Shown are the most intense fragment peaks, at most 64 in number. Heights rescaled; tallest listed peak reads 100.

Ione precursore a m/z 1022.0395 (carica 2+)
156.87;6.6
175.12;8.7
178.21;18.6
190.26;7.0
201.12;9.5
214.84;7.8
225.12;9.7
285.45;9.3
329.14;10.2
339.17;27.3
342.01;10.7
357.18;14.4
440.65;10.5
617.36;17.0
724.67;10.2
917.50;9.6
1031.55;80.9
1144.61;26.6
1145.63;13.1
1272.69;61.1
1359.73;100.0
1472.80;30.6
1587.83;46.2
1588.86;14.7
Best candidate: ELNVDLSQINNSVSEIIR
Confidence in the match: almost certain, 99%
Modified residues: none | Mass error: +0.0 ppm | Bonds covered: 9 of 17 | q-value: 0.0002 | From protein: E3 UFM1-protein ligase 1 homolog (LOC113497894, A0A7E5VYR9) | Organism: Trichoplusia ni | Order not shown by the fragments: E1-N3, Q8-I9, N11-V13, S14-I17
Peak labels:
* 175.12 = y1+
* 201.12 = internal-LS
* 225.12 = b2-H2O+
* 329.14 = internal-NVD
* 339.17 = b3-H2O+
* 357.18 = b3+
* 617.36 = y5+
* 917.50 = y8+
* 1031.55 = y9+
* 1272.69 = y11+
* 1359.73 = y12+
* 1472.80 = y13+
* 1587.83 = y14+

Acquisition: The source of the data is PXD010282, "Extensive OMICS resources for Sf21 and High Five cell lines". Organisms in this study: Spodoptera frugiperda and Trichoplusia ni. Recorded for this sample: strain: High Five; material: cells; extract: tryptic peptides, high pH reversed-phase prefractionated; method: MaxQuant Andromeda peak list, HCD FTMS. The peptides result from digestion with trypsin. These are deconvoluted peaks, so an ion of higher charge, the precursor included, can appear at its 1+ m/z.